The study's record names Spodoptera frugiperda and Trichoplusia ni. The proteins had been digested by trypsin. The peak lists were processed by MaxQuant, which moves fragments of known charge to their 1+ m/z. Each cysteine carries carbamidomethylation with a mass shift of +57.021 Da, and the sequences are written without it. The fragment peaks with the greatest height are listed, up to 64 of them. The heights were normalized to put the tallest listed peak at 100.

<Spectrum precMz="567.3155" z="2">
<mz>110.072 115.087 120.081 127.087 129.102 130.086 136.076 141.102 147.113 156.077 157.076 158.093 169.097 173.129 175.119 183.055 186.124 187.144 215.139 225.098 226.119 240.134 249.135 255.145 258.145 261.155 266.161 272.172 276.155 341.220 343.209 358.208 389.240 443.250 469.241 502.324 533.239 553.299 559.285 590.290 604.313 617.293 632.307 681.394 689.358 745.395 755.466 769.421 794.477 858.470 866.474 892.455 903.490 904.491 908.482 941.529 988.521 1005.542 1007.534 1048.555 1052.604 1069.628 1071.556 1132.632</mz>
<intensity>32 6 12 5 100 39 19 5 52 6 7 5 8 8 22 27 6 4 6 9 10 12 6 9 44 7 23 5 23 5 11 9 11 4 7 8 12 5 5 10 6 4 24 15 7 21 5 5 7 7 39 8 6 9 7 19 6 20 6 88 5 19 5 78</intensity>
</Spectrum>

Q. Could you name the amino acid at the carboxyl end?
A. Lysine (K)

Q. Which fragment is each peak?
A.
129.102	y1-H2O+
130.086	y1-NH3+
147.113	y1+
169.097	b2-NH3+
186.124	b2+
258.145	y2-H2O+
276.155	y2+
389.240	y3+
469.241	b5-CH4SO+
502.324	y4+
533.239	b5+
604.313	a6+
632.307	b6+
681.394	b7-CH4SO+
745.395	b7+
755.466	y7-CH4SO+
794.477	b8-CH4SO+
858.470	b8+
941.529	y9-CH4SO+

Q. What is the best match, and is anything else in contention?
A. KGEAM(+15.99)VLIEK
Conf.: 99%
Lower-ranked matches: -